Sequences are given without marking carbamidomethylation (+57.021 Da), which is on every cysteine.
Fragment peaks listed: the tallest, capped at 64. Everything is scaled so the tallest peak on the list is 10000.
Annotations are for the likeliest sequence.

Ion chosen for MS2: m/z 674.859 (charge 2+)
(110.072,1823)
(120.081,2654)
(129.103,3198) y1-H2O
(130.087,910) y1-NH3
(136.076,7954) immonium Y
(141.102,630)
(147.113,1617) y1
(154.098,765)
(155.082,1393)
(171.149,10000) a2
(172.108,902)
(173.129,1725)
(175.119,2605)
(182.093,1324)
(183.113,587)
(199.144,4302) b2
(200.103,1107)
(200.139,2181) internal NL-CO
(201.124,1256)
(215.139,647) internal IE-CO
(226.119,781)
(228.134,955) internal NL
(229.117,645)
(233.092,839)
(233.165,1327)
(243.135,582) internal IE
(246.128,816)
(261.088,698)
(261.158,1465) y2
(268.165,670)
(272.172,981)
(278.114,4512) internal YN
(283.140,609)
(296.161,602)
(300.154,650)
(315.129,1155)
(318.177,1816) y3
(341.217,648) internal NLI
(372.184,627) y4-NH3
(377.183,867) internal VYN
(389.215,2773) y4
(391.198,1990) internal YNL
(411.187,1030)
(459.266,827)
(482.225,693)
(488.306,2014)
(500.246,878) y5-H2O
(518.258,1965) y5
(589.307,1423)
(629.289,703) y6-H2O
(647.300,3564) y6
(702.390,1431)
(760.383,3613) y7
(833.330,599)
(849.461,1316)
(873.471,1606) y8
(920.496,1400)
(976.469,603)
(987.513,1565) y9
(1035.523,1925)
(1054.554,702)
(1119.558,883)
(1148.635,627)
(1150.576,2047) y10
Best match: VVYNLIEEAGNK
P(correct): 0.99
Modified residues: none
Formula: C60H97N15O20
Bonds covered: 10 of 11
Taxon: Spodoptera frugiperda
Observed mass: 1347.703 Da

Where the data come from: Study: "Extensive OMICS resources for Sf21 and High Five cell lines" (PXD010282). Organisms in this study: Spodoptera frugiperda and Trichoplusia ni. Experimental condition: strain: Sf21; material: cells; extract: tryptic peptides, high pH reversed-phase prefractionated; method: MaxQuant Andromeda peak list, HCD FTMS. The enzyme used for digestion was trypsin. These are deconvoluted peaks, so an ion of higher charge, the precursor included, can appear at its 1+ m/z.